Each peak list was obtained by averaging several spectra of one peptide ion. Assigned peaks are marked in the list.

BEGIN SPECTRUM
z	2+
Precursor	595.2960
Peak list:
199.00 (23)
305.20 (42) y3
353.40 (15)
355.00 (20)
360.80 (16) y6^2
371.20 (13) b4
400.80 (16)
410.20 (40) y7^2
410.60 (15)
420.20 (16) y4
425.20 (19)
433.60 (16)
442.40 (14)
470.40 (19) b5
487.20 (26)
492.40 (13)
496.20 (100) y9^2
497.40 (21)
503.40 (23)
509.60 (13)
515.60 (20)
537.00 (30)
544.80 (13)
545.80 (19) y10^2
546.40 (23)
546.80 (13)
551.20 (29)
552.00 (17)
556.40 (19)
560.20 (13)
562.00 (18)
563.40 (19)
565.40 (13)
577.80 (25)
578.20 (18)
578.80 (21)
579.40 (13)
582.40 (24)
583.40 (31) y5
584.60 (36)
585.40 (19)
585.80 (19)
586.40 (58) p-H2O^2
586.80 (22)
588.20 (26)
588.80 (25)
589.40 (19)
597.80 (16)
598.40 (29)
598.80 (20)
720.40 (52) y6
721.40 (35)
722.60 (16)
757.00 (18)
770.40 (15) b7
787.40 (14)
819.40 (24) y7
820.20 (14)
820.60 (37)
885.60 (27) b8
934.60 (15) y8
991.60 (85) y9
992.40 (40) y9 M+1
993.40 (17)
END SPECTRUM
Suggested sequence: VVGDVHYDSAK (99%)
Elemental formula: C52H80N14O18; Calculated monoisotopic mass: 1188.5775 Da; Bond coverage: 8 of 10; Order not fixed by the main ion series: S9-K11

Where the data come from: Biological source: Danio rerio. Ions fragmented via CID. Low-resolution MS/MS; allow 0.5 m/z on fragment masses.